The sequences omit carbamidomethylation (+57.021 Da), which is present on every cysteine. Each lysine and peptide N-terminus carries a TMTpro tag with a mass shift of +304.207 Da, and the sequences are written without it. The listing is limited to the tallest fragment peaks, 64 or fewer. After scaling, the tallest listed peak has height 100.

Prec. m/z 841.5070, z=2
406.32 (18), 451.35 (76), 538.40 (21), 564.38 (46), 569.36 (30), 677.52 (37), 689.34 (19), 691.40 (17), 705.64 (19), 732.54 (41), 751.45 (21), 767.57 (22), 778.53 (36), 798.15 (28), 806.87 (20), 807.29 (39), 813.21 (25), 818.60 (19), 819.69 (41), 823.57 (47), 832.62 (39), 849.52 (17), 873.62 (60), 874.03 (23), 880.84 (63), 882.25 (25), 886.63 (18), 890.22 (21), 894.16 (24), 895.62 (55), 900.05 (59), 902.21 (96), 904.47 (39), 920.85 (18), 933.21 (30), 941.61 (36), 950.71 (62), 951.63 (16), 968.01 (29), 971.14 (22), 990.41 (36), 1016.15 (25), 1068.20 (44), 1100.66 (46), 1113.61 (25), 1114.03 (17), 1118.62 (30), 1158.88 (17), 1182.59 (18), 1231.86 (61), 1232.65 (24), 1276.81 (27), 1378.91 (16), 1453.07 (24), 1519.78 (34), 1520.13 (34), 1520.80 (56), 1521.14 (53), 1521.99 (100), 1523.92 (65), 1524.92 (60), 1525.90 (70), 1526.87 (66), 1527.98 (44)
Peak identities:
ion	m/z
y1	451.35
y2	564.38
y3	677.52
y4	778.53
y5	849.52
y6	950.71
y7	1113.61
y8	1276.81
b1	406.32
b2	569.36
b3	732.54
b5	904.47
b7	1118.62
b8	1231.86
b5-H2O	886.63
b7-H2O	1100.66
prec-H2O++	832.62
y6 iso1	951.63
Peptide candidates:
- TYYTATLLK (confident, 99%)
Modifications: only the fixed ones
Formula: C67[13C]14H130N12[15N]4O21
Share of listed intensity explained: 28%
Bond coverage: 8 of 8
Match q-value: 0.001
Stretches of unproven order: none

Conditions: The specimen is from Macaca mulatta. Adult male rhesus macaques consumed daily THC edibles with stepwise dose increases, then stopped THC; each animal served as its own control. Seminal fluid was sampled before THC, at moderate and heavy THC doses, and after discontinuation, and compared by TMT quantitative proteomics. Sample details: run type: fraction series; material: seminal fluid; mixed conditions: pre-THC, moderate THC, heavy THC and post-discontinuation samples plus pooled reference. Protease used: trypsin. The instrument was Orbitrap Fusion. The fragment scans are low resolution (about ±0.5 m/z).